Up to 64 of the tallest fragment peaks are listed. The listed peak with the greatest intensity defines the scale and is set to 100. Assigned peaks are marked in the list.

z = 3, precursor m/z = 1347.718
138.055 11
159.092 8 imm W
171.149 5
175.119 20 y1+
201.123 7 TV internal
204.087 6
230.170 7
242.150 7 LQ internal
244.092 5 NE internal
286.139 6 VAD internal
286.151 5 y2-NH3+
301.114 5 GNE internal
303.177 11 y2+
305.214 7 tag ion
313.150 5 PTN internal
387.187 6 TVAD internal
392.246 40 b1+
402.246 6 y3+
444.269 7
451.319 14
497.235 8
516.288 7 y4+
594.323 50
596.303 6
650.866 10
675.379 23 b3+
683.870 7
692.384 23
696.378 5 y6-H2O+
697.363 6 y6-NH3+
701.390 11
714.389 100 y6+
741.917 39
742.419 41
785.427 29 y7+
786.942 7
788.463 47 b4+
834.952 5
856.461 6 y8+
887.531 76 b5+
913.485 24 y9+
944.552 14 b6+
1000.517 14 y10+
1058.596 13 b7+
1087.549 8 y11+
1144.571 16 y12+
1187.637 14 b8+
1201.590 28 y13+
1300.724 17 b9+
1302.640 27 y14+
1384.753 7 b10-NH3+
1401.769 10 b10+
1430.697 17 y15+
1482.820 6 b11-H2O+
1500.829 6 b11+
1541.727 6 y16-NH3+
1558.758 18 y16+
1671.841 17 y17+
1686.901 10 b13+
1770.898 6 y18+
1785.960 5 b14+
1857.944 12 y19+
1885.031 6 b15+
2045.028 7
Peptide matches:
#1 (+304.21)-SPWLVGNELTVADVVLWSVLQQTGGSSGAAPTNVQR [high, 99%]
Chemical formula: C173[13C]7H287N47[15N]2O56
Monoisotopic mass: 4040.1292 Da
Cleavages seen: 31 of 35
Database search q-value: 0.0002
From protein: Aminoacyl tRNA synthase complex-interacting multifunctional protein 2 (Aimp2, Q8R010)
Position in protein: 266-301
Protein's organism: Mus musculus
Observed mass: 4040.132 Da
Residues the ladder does not order: P2-W3, A12-D13, L16-W17, P31-T32

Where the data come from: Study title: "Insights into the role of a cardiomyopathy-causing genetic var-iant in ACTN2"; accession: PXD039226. This one is from Mus musculus. Recorded for this sample: strain: C57BL/6J; material: embryonic heart ventricle; time: embryonic day 15.5; multiplexed genotypes: wild type and homozygous Actn2 p.Met228Thr (6 each). The protease here was trypsin. Source instrument: Q Exactive HF.